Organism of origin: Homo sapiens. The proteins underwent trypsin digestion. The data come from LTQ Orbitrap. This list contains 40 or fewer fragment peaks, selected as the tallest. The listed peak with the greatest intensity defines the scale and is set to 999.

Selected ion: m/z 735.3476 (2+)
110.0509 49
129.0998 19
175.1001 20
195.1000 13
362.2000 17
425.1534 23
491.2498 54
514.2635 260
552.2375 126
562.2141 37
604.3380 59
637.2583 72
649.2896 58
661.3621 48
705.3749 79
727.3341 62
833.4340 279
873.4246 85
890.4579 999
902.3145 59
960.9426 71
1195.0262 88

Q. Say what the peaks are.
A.
  491.2498 y4
  604.3380 y5
  705.3749 y6
  833.4340 y7
  890.4579 y8
  514.2635 y9++
  637.2583 b6
  873.4246 y8-NH3
  425.1534 b4-H2O
  562.2141 b5-H2O

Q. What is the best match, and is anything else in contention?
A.
1. [Gln->pyro-Glu]-QETTHGQTINTTR, 0.99

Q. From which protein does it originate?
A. Filaggrin-2 (FLG2, Q5D862), residues 1236 to 1248.

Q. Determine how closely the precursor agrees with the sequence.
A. -6.8 ppm, based on a calculated m/z of 735.3526.

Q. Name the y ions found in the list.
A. y4, y5, y6, y7, y8 and y9.

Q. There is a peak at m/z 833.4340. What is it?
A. m/z: 833.4340 | Ion: y7 | Description: the last 7 residues (QTINTTR), charge 1+